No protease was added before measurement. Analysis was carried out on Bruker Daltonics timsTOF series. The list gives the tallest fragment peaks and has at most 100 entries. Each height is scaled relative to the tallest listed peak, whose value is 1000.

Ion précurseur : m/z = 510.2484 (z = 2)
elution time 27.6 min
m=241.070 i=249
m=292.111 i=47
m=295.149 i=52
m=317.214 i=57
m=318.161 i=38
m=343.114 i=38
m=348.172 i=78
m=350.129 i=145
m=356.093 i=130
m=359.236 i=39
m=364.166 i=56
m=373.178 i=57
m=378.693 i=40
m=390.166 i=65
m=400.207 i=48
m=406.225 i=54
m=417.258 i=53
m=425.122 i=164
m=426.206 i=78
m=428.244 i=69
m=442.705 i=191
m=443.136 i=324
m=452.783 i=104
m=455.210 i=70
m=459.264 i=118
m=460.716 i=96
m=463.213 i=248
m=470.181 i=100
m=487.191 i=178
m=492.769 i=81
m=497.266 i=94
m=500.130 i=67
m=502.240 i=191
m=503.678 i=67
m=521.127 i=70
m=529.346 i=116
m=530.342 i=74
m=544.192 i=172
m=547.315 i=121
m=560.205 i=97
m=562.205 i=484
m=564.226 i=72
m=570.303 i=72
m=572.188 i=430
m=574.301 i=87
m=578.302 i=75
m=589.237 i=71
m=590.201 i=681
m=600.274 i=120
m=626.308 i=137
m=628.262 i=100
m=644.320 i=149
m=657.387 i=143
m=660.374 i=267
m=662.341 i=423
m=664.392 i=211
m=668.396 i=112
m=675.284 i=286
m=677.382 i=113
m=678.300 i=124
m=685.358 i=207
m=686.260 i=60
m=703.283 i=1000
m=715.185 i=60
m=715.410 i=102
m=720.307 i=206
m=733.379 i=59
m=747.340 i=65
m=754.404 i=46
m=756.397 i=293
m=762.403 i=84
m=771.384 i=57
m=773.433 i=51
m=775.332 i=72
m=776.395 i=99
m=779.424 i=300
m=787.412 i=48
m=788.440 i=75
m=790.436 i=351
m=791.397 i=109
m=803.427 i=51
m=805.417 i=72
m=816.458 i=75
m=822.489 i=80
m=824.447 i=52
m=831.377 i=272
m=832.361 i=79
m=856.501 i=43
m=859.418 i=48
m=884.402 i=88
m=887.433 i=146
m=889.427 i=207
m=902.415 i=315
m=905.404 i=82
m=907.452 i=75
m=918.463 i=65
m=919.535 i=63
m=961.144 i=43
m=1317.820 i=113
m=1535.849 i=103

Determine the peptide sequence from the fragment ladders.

Precursor at m/z 510.2484 and 2+, hence neutral mass 1018.482 Da.

Stepping through the y ions from the C-terminus, beginning from water plus a proton (19.018):
y(n) 317.214: +298.196 = a stretch of undetermined residues
y(n) 664.392: +347.178 = a stretch of undetermined residues
y(n) 779.424: +115.032 = D
From: last y ion; to: whole peptide (MH+); difference: 240.07 = a gap that fits C + H (order open)

The b series is read from the N-terminus and starts from a proton (1.007):
b2 241.070: +240.063 = a gap that fits C + H (order open)
b3 356.093: +115.023 = D
b4 443.136: +87.043 = S
b5 590.201: +147.065 = F
b6 703.283: +113.082 = L/I
b7 831.377: +128.094 = K
b8 902.415: +71.038 = A
(MH+ - H2O) less the final b ion: 99.06 = V

What the steps support is <240.063>DSFLKAV; they leave the rest open. L stands for leucine or isoleucine, which have the same mass.

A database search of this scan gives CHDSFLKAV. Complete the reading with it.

Gap 240.063 -> CH (240.068)
Whole peptide: calculated 1018.491 Da, measured 1018.482.

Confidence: 99%
Labelled peaks: 241.07 [b2], 317.21 [y3], 350.13 [internal DSF], 356.09 [b3], 425.12 [b4-18], 442.71 [b8-18(2+)], 443.14 [b4], 463.21 [internal DSFL], 487.19 [internal HDSF], 562.21 [a5], 572.19 [b5-18], 590.20 [b5], 664.39 [y6], 675.28 [a6], 703.28 [b6], 762.40 [y7-17], 779.42 [y7], 831.38 [b7], 884.40 [b8-18], 902.42 [b8]